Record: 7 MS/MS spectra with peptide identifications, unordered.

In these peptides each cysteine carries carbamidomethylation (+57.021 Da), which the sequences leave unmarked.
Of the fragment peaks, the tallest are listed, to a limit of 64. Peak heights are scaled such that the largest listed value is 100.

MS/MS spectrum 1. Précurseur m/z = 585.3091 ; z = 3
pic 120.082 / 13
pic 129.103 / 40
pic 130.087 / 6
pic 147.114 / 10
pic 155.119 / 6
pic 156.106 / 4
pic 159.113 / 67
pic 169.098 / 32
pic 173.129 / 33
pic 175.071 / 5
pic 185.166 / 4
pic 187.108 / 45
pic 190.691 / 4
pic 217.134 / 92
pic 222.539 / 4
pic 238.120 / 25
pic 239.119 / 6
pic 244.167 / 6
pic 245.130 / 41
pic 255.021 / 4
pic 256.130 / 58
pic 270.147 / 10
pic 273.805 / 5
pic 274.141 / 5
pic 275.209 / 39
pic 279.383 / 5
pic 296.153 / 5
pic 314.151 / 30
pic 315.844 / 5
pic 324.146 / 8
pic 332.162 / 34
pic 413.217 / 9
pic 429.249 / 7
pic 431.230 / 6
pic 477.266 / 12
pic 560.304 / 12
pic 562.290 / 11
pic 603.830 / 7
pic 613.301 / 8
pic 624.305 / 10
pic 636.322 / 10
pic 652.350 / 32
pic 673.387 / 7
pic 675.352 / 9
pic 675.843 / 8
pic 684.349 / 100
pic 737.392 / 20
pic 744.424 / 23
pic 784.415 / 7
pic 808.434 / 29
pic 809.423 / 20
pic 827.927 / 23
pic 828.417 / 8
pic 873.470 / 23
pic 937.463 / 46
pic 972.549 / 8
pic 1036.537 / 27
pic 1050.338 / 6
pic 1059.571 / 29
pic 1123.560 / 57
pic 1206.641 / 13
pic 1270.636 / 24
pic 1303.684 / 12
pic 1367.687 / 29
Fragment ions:
mz,ion
147.114,y1
275.209,y2
477.266,y4
624.305,y5
737.392,y6
808.434,y7
937.463,y8
1036.537,y9
1123.560,y10
562.290,y10^2
1270.636,y11
1367.687,y12
684.349,y12^2
784.415,y14^2
827.927,y15^2
187.108,b2
274.141,b3
129.103,y1-H2O
130.087,y1-NH3
560.304,y5-CH4SO
673.387,y6-CH4SO
744.424,y7-CH4SO
873.470,y8-CH4SO
1059.571,y10-CH4SO
1206.641,y11-CH4SO
652.350,y12-CH4SO^2
675.352,y12-H2O^2
675.843,y12-NH3^2
169.098,b2-H2O
256.130,b3-H2O
159.113,a2
175.071,int SS
217.134,int PF-CO
245.130,int PF
314.151,int PFS-H2O
332.162,int PFS
431.230,int PFSV
120.082,immonium F
Putative peptide: VSSLPFSVEALM[Oxidation]SDKK
Probability correct: 99%
Other candidates: n/a

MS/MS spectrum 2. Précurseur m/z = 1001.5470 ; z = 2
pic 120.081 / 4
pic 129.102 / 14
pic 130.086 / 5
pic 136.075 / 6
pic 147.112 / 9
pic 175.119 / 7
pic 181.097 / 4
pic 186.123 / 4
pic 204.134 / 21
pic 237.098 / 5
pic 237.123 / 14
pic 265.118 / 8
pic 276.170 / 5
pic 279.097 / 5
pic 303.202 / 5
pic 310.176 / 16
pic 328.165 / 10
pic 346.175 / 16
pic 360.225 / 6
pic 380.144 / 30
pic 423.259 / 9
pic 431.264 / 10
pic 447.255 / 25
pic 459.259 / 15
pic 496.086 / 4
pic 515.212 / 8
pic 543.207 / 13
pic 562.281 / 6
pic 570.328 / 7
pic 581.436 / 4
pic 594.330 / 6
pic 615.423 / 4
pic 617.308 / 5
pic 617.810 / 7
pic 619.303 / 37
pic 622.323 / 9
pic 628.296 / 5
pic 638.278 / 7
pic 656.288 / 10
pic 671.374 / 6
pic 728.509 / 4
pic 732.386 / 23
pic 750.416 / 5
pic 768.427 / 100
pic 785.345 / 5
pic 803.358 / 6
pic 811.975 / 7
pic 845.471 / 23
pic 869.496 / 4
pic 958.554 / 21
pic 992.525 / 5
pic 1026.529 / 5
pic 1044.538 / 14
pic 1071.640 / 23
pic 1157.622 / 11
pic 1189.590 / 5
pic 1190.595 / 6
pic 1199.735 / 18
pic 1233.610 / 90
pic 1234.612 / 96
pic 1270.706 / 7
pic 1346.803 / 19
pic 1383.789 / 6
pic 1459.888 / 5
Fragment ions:
mz,ion
147.112,y1
204.134,y2
303.202,y3
360.225,y4
447.255,y5
562.281,y6
619.303,y7
732.386,y8
845.471,y9
958.554,y10
1071.640,y11
1199.735,y12
1346.803,y13
1459.888,y14
811.975,y15^2
869.496,y16^2
265.118,b2
380.144,b3
543.207,b4
656.288,b5
803.358,b6
1044.538,b8
1157.622,b9
1270.706,b10
1383.789,b11
129.102,y1-H2O
130.086,y1-NH3
186.123,y2-H2O
638.278,b5-H2O
785.345,b6-H2O
1026.529,b8-H2O
237.123,a2
515.212,a4
628.296,a5
276.170,int FK
279.097,int YD
120.081,immonium F
136.075,immonium Y
Putative peptide: TYDYLFKLLLIGDSGVGK
Probability correct: 99%
Other candidates: n/a

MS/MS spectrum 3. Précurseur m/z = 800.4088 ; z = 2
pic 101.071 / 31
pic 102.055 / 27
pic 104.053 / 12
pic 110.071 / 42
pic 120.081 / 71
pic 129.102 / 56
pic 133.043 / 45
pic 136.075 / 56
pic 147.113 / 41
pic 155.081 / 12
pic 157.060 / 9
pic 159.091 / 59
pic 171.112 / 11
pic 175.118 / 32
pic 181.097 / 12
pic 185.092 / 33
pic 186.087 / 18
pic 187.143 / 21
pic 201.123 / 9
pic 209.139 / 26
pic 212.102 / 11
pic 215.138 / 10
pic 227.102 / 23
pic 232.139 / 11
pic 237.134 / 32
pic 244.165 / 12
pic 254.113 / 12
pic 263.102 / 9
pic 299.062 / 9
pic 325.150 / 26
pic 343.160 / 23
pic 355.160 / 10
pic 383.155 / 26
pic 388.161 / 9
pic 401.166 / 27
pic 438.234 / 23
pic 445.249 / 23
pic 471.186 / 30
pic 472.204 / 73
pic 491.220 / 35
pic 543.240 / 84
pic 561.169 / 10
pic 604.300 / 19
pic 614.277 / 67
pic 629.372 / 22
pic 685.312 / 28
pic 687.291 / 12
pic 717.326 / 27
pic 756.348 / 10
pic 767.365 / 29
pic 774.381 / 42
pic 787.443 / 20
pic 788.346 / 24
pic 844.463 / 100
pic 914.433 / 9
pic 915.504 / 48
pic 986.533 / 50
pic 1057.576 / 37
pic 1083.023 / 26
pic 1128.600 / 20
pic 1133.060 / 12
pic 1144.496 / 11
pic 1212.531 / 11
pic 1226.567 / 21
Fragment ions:
mz,ion
175.118,y1
445.249,y5
629.372,y7
787.443,y9
844.463,y10
915.504,y11
986.533,y12
1057.576,y13
1128.600,y14
185.092,b2
401.166,b4
472.204,b5
543.240,b6
614.277,b7
685.312,b8
756.348,b9
254.113,b3-H2O
383.155,b4-H2O
343.160,int EAAA
102.055,immonium E
Putative peptide: [Acetyl]-AASEAAAAAGSAALAAGAR
Probability correct: 99%
Other candidates: n/a

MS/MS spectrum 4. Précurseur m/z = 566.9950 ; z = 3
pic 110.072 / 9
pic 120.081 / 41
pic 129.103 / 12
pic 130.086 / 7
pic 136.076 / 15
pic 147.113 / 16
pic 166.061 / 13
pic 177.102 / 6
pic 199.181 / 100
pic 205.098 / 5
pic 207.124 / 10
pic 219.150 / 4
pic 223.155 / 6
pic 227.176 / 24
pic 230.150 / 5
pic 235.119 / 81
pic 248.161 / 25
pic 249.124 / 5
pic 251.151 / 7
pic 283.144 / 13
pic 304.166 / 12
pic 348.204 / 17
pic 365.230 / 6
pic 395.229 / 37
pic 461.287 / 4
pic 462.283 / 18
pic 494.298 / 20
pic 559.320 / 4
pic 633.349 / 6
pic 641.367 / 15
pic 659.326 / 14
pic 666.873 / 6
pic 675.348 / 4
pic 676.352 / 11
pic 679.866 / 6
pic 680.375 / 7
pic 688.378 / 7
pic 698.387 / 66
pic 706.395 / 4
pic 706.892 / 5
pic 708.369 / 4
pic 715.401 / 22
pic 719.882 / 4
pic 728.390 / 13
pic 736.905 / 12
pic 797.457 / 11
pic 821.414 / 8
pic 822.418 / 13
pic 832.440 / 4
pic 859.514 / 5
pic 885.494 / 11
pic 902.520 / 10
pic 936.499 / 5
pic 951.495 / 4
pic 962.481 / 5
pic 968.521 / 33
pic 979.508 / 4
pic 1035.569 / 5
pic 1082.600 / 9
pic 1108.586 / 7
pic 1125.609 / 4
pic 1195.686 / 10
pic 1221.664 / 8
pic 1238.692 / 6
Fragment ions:
mz,ion
147.113,y1
248.161,y2
395.229,y3
494.298,y4
641.367,y5
698.387,y6
797.457,y7
1125.609,y10
1238.692,y11
688.378,y12^2
736.905,y13^2
227.176,b2
461.287,b4
902.520,b8
129.103,y1-H2O
130.086,y1-NH3
230.150,y2-H2O
680.375,y6-H2O
951.495,y9-H2O
1108.586,y10-NH3
1221.664,y11-NH3
679.866,y12-NH3^2
728.390,y13-NH3^2
885.494,b8-NH3
199.181,a2
177.102,int GF-CO
205.098,int GF
207.124,int PH-CO
223.155,int HI-CO
235.119,int PH
249.124,int FT
251.151,int HI
304.166,int VGF
348.204,int LPH
676.352,int PHIRGN[Deamidated]
110.072,immonium H
120.081,immonium F
Putative peptide: LLPHIRGN[Deamidated]VGFVFTK
Probability correct: 85%
Other candidates: LLPHIR[Deamidated]GNVGFVFTK (prob. 15%)
The fragments leave the site open.

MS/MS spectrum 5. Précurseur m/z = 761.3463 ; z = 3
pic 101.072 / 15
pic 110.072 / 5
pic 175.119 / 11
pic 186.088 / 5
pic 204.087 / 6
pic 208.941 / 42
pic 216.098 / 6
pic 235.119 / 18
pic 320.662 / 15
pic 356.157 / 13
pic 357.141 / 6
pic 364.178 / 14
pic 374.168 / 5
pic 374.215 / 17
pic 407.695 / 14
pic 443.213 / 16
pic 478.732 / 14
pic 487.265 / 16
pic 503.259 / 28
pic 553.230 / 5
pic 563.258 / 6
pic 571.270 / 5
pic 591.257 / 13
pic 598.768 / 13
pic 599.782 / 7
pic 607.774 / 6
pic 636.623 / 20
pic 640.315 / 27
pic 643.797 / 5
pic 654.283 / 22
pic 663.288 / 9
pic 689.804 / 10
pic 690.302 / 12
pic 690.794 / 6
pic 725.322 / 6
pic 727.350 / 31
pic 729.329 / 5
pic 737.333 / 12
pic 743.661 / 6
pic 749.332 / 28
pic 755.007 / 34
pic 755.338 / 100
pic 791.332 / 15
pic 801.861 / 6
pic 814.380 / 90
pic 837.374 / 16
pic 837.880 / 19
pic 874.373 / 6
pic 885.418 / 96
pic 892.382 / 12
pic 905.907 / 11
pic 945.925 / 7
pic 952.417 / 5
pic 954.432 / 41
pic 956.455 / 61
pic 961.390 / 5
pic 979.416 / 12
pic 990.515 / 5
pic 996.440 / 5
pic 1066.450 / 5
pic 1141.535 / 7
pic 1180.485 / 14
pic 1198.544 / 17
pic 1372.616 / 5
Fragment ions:
mz,ion
175.119,y1
374.215,y3
503.259,y4
640.315,y5
320.662,y5^2
727.350,y6
364.178,y6^2
814.380,y7
407.695,y7^2
885.418,y8
443.213,y8^2
956.455,y9
478.732,y9^2
1141.535,y11
571.270,y11^2
1198.544,y12
599.782,y12^2
1372.616,y14
737.333,y15^2
801.861,y16^2
837.374,y17^2
905.907,y18^2
954.432,y19^2
216.098,b2
374.168,b4
996.440,b10
663.288,b14^2
945.925,y19-NH3^2
356.157,b4-H2O
357.141,b4-NH3
591.257,b6-NH3
791.332,b8-NH3
892.382,b9-NH3
979.416,b10-NH3
1066.450,b11-NH3
1180.485,b13-NH3
654.283,b14-H2O^2
689.804,b15-H2O^2
690.302,b15-NH3^2
725.322,b16-H2O^2
101.072,a1
755.007,prec-H2O^3
755.338,prec-NH3^3
186.088,int GQ
235.119,int PH
110.072,immonium H
837.880,y17^2 isotope
Putative peptide: QSGTPHAETSSGGQAASSHEQAR via the M+1 peak
Probability correct: 90%
Other candidates: n/a

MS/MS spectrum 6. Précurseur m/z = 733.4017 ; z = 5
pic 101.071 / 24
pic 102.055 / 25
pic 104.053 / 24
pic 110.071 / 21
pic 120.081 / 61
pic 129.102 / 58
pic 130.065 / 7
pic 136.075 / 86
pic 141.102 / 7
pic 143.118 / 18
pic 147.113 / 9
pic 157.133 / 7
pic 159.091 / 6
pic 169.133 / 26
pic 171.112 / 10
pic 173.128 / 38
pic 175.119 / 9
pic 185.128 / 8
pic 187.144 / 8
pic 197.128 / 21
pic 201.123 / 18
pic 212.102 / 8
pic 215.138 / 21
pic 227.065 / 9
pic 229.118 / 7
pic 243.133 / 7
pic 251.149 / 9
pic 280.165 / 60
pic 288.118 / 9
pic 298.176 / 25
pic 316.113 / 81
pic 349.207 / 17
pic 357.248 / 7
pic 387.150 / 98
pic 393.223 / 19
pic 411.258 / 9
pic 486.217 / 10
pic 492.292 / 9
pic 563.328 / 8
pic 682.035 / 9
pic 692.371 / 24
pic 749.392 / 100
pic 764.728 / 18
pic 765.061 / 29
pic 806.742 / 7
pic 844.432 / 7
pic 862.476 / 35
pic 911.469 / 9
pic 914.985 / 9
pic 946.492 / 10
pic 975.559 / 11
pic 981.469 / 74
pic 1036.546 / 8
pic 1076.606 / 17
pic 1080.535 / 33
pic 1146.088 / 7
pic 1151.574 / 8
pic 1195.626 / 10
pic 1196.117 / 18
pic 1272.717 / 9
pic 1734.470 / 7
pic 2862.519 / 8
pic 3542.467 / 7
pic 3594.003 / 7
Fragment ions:
mz,ion
175.119,y1
393.223,y3
492.292,y4
563.328,y5
692.371,y6
749.392,y7
862.476,y8
975.559,y9
1076.606,y10
1272.717,y12
914.985,b18^2
1146.088,b22^2
1195.626,b23^2
280.165,int PVT-H2O
298.176,int PVT
411.258,int PVTL
101.071,immonium Q
102.055,immonium E
120.081,immonium F
136.075,immonium Y
159.091,immonium W
Putative peptide: IRDSAGQKGTGKWTAISALEYGVPVTLIGEAVFAR via the M+1 peak
Probability correct: 90%
Other candidates: n/a

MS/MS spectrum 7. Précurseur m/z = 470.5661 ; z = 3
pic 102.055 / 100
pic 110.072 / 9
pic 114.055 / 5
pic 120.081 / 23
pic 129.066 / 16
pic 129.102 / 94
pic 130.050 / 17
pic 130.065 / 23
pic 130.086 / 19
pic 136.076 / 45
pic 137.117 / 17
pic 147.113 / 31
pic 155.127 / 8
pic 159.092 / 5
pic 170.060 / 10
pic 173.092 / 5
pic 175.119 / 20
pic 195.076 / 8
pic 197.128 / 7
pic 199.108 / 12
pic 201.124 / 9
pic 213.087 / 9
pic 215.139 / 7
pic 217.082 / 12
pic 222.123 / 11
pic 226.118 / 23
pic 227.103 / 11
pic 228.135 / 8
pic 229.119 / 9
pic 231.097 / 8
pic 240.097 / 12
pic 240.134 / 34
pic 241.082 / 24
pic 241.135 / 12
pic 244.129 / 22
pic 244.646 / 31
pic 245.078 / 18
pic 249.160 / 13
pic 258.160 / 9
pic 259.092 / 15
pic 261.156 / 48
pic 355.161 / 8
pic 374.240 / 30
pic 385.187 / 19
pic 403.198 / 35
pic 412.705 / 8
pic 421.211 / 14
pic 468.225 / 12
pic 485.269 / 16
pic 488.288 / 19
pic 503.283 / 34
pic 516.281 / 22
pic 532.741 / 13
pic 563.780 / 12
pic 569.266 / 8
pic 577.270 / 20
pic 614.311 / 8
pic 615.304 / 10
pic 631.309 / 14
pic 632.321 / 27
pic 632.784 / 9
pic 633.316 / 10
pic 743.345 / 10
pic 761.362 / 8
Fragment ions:
mz,ion
147.113,y1
261.156,y2
374.240,y3
503.283,y4
632.321,y5
761.362,y6
421.211,b3
129.102,y1-H2O
130.086,y1-NH3
244.129,y2-NH3
485.269,y4-H2O
614.311,y5-H2O
615.304,y5-NH3
240.134,b2-H2O
403.198,b3-H2O
516.281,b4-H2O
631.309,b5-H2O
102.055,a1
201.124,int ID-CO
217.082,int DQ[Deamidated]-CO
228.135,int LN
229.119,int ID
231.097,int Q[Deamidated]E-CO
241.082,int Q[Deamidated]E-H2O
245.078,int DQ[Deamidated]
259.092,int Q[Deamidated]E
136.076,immonium Y
Putative peptide: EKYIDQ[Deamidated]EELNK
Probability correct: 90%
Other candidates: EKYIDQEELNK via the M+1 peak (prob. 5%)
Either deamidation, or the instrument picked a heavier isotope.

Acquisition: The sample is from Homo sapiens. The digesting enzyme was trypsin. Which fragmentation method? HCD.